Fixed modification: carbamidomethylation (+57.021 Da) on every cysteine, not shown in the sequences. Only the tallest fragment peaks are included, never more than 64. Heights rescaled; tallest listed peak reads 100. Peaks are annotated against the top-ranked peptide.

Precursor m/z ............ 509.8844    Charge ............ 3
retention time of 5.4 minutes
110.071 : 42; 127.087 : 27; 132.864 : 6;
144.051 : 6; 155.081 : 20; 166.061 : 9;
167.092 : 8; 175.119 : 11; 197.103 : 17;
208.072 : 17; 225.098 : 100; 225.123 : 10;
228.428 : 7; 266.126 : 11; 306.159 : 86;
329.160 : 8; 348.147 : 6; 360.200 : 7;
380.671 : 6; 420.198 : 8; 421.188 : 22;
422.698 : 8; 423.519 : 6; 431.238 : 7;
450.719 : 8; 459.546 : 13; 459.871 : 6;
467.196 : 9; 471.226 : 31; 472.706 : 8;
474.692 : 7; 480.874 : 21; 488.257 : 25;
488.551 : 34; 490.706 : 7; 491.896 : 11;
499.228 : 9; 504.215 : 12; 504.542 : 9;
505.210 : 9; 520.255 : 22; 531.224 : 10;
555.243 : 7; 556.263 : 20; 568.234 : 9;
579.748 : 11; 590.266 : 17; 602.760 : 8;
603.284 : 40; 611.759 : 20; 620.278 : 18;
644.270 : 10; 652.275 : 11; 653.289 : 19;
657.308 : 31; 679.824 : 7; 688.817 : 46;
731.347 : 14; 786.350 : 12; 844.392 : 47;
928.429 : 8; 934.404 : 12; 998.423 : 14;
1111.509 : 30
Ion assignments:
110.071	H immonium
175.119	y1
197.103	a2
225.098	b2
306.159	y2
329.160	y5^2
421.188	y3
467.196	b4
480.874	y11^3
488.551	precursor-64^3
499.228	y8-64^2
504.215	precursor-17^3
520.255	y4
531.224	y8^2
611.759	b10^2
620.278	y10-64^2
652.275	y10^2
657.308	y5
786.350	y6
Putative peptide: SHNQM[+15.9949]QEHVDMR (confident)
Mods: oxidation on M5 | Calculated mass: 1526.6354 Da | Matched intensity: 44% | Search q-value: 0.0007 | Neutral mass: 1526.631 Da

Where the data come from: The sample originates from Rattus norvegicus. Sample conditions: material: decellularized polycaprolactone fiber reinforced biotube. The sample was digested using trypsin. MS/MS on Orbitrap Fusion, fragmentation by HCD.